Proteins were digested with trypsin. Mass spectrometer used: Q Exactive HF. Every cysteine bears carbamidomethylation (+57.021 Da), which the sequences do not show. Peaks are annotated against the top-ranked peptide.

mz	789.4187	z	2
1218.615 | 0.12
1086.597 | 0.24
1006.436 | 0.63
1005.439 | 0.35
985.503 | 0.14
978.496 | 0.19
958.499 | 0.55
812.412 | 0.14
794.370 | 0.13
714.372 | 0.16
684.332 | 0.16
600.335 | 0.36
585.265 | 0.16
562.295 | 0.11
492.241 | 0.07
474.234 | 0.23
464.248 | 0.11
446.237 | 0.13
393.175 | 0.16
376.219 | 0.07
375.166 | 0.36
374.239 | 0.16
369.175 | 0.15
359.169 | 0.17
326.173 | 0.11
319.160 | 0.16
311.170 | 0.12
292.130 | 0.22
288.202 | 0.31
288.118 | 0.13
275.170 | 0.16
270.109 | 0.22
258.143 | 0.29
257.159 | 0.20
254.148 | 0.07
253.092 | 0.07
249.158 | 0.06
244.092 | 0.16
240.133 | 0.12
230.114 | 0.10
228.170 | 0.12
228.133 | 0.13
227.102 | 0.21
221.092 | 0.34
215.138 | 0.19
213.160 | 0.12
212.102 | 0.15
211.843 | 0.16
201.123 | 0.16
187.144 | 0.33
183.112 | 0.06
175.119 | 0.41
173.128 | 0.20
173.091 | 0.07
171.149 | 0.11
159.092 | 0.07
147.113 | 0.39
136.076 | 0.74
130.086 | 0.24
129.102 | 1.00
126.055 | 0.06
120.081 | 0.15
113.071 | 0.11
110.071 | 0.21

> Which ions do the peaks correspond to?
147.113: y1 +K, 275.170: y2 +Q, 374.239: y3 +V, 600.335: y5 +PE, 714.372: y6 +N, 958.499: y8 +PF, 1086.597: y9 +K, 221.092: b2 +YG, 292.130: b3 +A, 393.175: b4 +T, 492.241: b5 +V, 978.496: b9, 129.102: y1-H2O, 130.086: y1-NH3, 257.159: y2-H2O, 258.143: y2-NH3, 375.166: b4-H2O, 474.234: b5-H2O, 464.248: a5, 212.102: internal-GAT-H2O, 230.114: internal-GAT, 326.173: internal-PEV, 359.169: internal-PFN, 585.265: internal-PFNPE, 684.332: internal-PFNPEV, 120.081: imm. F, 136.076: imm. Y

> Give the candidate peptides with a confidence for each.
  YGATVKPFNPEVQK, 99%

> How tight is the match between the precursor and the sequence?
Taking 789.4197 as the calculated m/z, the error equals -1.3 ppm.